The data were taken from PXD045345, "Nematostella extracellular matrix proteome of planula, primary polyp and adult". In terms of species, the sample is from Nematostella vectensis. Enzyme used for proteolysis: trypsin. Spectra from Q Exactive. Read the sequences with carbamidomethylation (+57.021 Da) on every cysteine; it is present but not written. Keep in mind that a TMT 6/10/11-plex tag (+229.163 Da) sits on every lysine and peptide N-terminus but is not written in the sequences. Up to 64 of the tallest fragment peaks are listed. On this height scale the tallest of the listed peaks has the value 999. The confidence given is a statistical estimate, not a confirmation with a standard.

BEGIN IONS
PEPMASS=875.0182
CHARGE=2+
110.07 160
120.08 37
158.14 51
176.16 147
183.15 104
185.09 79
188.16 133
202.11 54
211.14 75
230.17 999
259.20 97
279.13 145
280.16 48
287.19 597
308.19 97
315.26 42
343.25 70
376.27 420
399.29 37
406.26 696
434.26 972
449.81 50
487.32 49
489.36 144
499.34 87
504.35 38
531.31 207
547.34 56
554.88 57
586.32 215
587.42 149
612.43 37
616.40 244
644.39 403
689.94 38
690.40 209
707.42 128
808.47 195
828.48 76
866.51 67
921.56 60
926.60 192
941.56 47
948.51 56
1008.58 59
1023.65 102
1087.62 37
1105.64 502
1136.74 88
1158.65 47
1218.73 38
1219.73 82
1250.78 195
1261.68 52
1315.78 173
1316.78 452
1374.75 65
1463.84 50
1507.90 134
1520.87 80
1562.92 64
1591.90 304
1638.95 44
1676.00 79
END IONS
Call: GFPLPSITW(+31.99)LK (fairly high, 90%)
Modified residues: dioxidation on W9
Mass error: -3.4 ppm
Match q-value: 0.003
Measured neutral mass: 1748.022 Da
Order taken from the database: none
Matched peaks:
m/z 376.27: y1
m/z 489.36: y2
m/z 707.42: y3
m/z 808.47: y4
m/z 921.56: y5
m/z 1008.58: y6
m/z 1105.64: y7
m/z 1218.73: y8
m/z 1315.78: y9
m/z 287.19: b1
m/z 434.26: b2
m/z 531.31: b3
m/z 644.39: b4
m/z 828.48: b6
m/z 941.56: b7
m/z 690.40: y3-17
m/z 1087.62: y7-18
m/z 259.20: a1
m/z 406.26: a2
m/z 616.40: a4
m/z 183.15: internal PL-28
m/z 185.09: internal PS
m/z 211.14: internal PL
m/z 308.19: internal PLP
m/z 120.08: immonium F
m/z 230.17: tag ion